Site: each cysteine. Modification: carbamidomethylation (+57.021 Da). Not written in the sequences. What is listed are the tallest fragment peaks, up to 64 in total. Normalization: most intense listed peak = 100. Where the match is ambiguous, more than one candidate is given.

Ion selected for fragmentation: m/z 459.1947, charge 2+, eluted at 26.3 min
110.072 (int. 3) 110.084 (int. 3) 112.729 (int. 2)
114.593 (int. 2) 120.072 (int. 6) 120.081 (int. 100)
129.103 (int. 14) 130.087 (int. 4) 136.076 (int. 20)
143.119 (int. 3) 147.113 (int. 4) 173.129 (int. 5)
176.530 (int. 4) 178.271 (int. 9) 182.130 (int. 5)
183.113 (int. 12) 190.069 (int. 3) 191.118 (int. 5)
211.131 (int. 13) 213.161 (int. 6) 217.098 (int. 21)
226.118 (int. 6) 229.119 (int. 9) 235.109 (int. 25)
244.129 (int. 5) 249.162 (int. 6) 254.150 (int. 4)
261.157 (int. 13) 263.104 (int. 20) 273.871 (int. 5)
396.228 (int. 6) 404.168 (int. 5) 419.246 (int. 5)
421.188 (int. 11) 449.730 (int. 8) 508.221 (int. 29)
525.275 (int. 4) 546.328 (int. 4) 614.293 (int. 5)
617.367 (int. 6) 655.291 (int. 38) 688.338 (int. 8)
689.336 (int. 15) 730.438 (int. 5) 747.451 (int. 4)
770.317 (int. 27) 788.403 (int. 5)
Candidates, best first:
1. FDFSCNK (0.99)
Modifications: only the fixed ones | Intensity explained: 55% | Backbone bonds with an ion: 6 of 6 | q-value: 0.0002 | Protein: Leucine-rich repeat and calponin homology domain-containing protein 1 (LRCH1, Q9Y2L9) | Protein positions: 238-244 | Observed mass: 916.375 Da
Peaks accounted for:
110.072 (int. 3)(unassigned) 110.084 (int. 3)(unassigned) 112.729 (int. 2)(unassigned)
114.593 (int. 2)(unassigned) 120.072 (int. 6)(unassigned) 120.081 (int. 100)(imm F)
129.103 (int. 14)(y1-H2O+) 130.087 (int. 4)(y1-NH3+) 136.076 (int. 20)(unassigned)
143.119 (int. 3)(unassigned) 147.113 (int. 4)(y1+) 173.129 (int. 5)(unassigned)
176.530 (int. 4)(unassigned) 178.271 (int. 9)(unassigned) 182.130 (int. 5)(unassigned)
183.113 (int. 12)(unassigned) 190.069 (int. 3)(unassigned) 191.118 (int. 5)(unassigned)
211.131 (int. 13)(unassigned) 213.161 (int. 6)(unassigned) 217.098 (int. 21)(unassigned)
226.118 (int. 6)(unassigned) 229.119 (int. 9)(unassigned) 235.109 (int. 25)(a2+)
244.129 (int. 5)(y2-NH3+) 249.162 (int. 6)(unassigned) 254.150 (int. 4)(unassigned)
261.157 (int. 13)(y2+) 263.104 (int. 20)(b2+) 273.871 (int. 5)(unassigned)
396.228 (int. 6)(unassigned) 404.168 (int. 5)(unassigned) 419.246 (int. 5)(unassigned)
421.188 (int. 11)(y3+) 449.730 (int. 8)(unassigned) 508.221 (int. 29)(y4+)
525.275 (int. 4)(unassigned) 546.328 (int. 4)(unassigned) 614.293 (int. 5)(unassigned)
617.367 (int. 6)(unassigned) 655.291 (int. 38)(y5+) 688.338 (int. 8)(unassigned)
689.336 (int. 15)(unassigned) 730.438 (int. 5)(unassigned) 747.451 (int. 4)(unassigned)
770.317 (int. 27)(y6+) 788.403 (int. 5)(unassigned)

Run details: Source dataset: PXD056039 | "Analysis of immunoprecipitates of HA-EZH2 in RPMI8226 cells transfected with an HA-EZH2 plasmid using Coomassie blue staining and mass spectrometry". The sample under study is from Homo sapiens. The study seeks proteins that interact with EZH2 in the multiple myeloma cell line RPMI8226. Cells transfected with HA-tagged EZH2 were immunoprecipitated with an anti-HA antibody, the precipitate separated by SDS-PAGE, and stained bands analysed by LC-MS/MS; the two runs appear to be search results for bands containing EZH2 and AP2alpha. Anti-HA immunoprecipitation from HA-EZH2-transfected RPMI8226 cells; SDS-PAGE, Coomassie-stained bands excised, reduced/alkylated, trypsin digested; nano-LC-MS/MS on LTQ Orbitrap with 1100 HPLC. The sample: strain: RPMI8226; material: myeloma cell line immunoprecipitate; genotype: transfected with HA-EZH2 plasmid; treatment: anti-HA immunoprecipitation (bait HA-EZH2); extract: anti-HA immunoprecipitate, SDS-PAGE gel band, trypsin digest. Enzymatic digestion was performed using trypsin. Spectra were acquired by HCD fragmentation; the instrument was LTQ Orbitrap.